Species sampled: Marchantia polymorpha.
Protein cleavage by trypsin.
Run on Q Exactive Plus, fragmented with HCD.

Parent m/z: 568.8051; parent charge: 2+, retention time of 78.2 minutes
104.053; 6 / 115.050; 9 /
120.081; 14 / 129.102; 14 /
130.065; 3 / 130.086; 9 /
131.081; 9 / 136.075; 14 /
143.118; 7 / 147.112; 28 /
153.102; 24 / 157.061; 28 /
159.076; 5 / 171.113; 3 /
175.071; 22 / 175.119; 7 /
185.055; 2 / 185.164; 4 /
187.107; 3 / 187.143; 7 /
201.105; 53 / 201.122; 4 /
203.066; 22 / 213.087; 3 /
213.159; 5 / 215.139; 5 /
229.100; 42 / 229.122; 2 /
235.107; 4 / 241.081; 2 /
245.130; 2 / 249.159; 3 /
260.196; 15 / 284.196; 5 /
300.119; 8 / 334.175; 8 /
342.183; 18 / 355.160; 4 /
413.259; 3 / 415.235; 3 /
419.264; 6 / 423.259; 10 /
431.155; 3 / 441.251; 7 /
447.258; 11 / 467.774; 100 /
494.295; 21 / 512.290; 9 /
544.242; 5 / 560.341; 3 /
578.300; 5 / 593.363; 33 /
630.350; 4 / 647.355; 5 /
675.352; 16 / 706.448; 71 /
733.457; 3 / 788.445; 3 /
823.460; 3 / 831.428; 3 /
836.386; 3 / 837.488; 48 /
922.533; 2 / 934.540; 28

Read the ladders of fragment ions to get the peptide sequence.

Precursor m/z = 568.8051, charge = 2+, neutral mass = 1135.596 Da.

The y ladder begins at 19.018 (water plus a proton) and is read from the C-terminus:
y1 147.112: +128.094 = K
y2 260.196: +113.084 = L/I
y3 423.259: +163.063 = Y
y4 494.295: +71.036 = A
y5 593.363: +99.068 = V
y6 706.448: +113.085 = L/I
y7 837.488: +131.040 = M
y8 934.540: +97.052 = P
Final y -> MH+: 202.06 = maybe A + M, or D + S; order not shown

b ladder, read from the N-terminal end, beginning with a proton (1.007):
b2 203.066: +202.059 = maybe A + M, or D + S; order not shown
b3 300.119: +97.053 = P
b4 431.155: +131.036 = M
b5 544.242: +113.087 = L/I

Combined: (202.059 Da)PMLVAYLK. These steps give only the mass of each gap. L = Leu or Ile.

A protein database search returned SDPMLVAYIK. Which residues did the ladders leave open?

Gap 202.059 -> SD (202.059)
Its calculated mass is 1135.595 Da, and the precursor gives 1135.596.

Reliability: high, 99%
Matched peaks:
- immonium M, 104.053
- y1-H2O, 129.102
- y1-NH3, 130.086
- immonium Y, 136.075
- internal-VA-CO, 143.118
- y1, 147.112
- internal-VA, 171.113
- a2, 175.071
- b2-H2O, 185.055
- internal-LV-CO, 185.164
- internal-PM-CO, 201.105
- b2, 203.066
- internal-DP, 213.087
- internal-LV, 213.159
- internal-PM, 229.100
- internal-AY, 235.107
- internal-ML, 245.130
- y2, 260.196
- internal-LVA, 284.196
- b3, 300.119
- internal-VAY, 334.175
- internal-PML, 342.183
- internal-MLVA, 415.235
- y3, 423.259
- b4, 431.155
- internal-PMLV, 441.251
- internal-LVAY, 447.258
- y8(2+), 467.774
- y4, 494.295
- internal-PMLVA, 512.290
- b5, 544.242
- y5, 593.363
- internal-PMLVAY, 675.352
- y6, 706.448
- y7, 837.488
- y8, 934.540